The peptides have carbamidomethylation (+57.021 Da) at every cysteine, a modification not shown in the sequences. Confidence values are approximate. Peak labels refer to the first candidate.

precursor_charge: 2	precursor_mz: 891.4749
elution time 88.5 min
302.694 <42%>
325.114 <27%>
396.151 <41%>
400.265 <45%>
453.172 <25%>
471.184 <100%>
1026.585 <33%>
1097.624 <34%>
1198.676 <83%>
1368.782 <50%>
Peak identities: 400.265 = y3 +RPK; 1026.585 = y9; 1097.624 = y10 +A; 1198.676 = y11 +T; 1368.782 = y13 +GL; 471.184 = b6; 325.114 = b4-H2O; 396.151 = b5-H2O; 453.172 = b6-H2O
Putative IDs:
  [Gln->pyro-Glu]-QGSSAGLTAADLVLDRPK: high
PTMs: cyclisation to pyroglutamate on the N-terminus | Formula: C76H128N22O27 | Precursor mass error: +1.9 ppm | Explained intensity: 91% | Backbone bonds with an ion: 6 of 17 | Stretches of unproven order: Q1-A5, A10-D15, R16-K18

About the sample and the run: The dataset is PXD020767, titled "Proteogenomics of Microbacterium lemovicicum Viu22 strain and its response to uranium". Organism(s): Microbacterium sp. LEw-1055. Proteins separated by SDS-PAGE, bands sliced and digested with trypsin; peptides analysed by nanoLC-MS/MS on a Q Exactive HF with a 180-min gradient. The sample: strain: Viu22. Cleaved with trypsin. MS instrument: Q Exactive HF.